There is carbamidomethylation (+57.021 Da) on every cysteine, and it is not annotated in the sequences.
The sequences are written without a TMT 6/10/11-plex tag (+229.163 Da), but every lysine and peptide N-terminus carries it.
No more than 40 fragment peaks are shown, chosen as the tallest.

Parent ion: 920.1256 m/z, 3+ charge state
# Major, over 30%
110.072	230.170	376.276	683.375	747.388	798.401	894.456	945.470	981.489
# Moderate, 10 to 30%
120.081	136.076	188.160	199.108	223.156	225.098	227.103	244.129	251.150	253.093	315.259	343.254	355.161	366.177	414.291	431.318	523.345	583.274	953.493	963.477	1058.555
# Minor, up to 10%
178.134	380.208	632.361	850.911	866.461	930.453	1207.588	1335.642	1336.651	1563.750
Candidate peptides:
1. LAW[Dioxidation]DFSPEQLDHLFDCFK, 90%
Modifications: dioxidation on W3
Monoisotopic mass: 2757.3514 Da
Precursor mass error: +1.3 ppm
Intensity explained: 92%
Bond coverage: 15 of 17
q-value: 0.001
From protein: Ubiquitin carboxyl-terminal hydrolase 9X (Usp9x, P70398)
Precursor neutral mass: 2757.355 Da
Annotation: 376.276 is y(1), 523.345 is y(2), 683.375 is y(3), 798.401 is y(4), 945.470 is y(5), 1058.555 is y(6), 343.254 is b(1), 414.291 is b(2), 632.361 is b(3), 747.388 is b(4), 894.456 is b(5), 981.489 is b(6), 1207.588 is b(8), 1335.642 is b(9), 1563.750 is b(11), 850.911 is b(12)^2, 963.477 is b(6)-18, 315.259 is a(1), 866.461 is a(5), 953.493 is a(6), 199.108 is int. PE-28, 223.156 is int. HL-28, 225.098 is int. DH-28, 227.103 is int. PE, 251.150 is int. HL, 253.093 is int. DH, 355.161 is int. PEQ, 366.177 is int. LDH, 583.274 is int. PEQLD, 110.072 is imm H, 120.081 is imm F, 230.170 is whole tag, 1336.651 is b(9) 13C

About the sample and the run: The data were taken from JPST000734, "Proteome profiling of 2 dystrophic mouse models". This sample is of Mus musculus origin. Experimental condition: strain: C57BL/6 background; material: tibialis anterior muscle; health: mixed: healthy and Duchenne muscular dystrophy models; multiplexed genotypes: wild type, mdx, mdx52 (3 mice each); fraction: IEF fraction 26. The proteins were cleaved with trypsin. The instrument was Q Exactive, and the fragmentation method was HCD.